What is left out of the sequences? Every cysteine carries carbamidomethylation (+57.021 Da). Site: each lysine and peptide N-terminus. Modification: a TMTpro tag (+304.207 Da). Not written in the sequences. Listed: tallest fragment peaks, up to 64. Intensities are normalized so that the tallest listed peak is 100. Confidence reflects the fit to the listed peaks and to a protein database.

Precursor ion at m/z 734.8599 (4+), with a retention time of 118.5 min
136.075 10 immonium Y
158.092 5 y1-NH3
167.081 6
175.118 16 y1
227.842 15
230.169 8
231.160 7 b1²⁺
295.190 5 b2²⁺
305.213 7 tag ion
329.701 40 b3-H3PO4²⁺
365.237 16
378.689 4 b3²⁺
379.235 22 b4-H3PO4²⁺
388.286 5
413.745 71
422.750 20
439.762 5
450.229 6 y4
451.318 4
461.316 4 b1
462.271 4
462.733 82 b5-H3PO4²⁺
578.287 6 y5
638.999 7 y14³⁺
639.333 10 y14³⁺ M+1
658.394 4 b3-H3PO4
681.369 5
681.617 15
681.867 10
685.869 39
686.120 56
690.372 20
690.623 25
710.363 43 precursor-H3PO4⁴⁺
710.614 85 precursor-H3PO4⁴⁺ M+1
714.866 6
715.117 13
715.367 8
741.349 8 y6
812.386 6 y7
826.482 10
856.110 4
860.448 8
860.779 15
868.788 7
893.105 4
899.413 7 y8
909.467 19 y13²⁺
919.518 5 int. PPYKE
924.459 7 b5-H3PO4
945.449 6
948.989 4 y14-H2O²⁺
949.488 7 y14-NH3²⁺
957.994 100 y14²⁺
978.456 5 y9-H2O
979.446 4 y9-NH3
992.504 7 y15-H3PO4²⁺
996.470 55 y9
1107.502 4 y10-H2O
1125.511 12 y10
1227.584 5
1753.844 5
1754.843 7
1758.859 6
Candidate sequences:
1. RQS(+79.97)VS(+79.97)PPYKEPSAYQSSTR (confidence 0.99)
Chemical formula: C109[13C]14H198N30[15N]4O44P2
Theoretical neutral mass: 2935.4127 Da
Matched intensity: 59%
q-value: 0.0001
Precursor neutral mass: 2935.410 Da

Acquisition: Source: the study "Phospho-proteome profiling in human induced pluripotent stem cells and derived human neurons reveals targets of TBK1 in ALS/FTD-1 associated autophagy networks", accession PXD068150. Biological source: Homo sapiens. Sample details: method: TMTpro 18-plex, Orbitrap HCD MS2. Peptides were produced with trypsin as the protease. The data were collected using HCD fragmentation.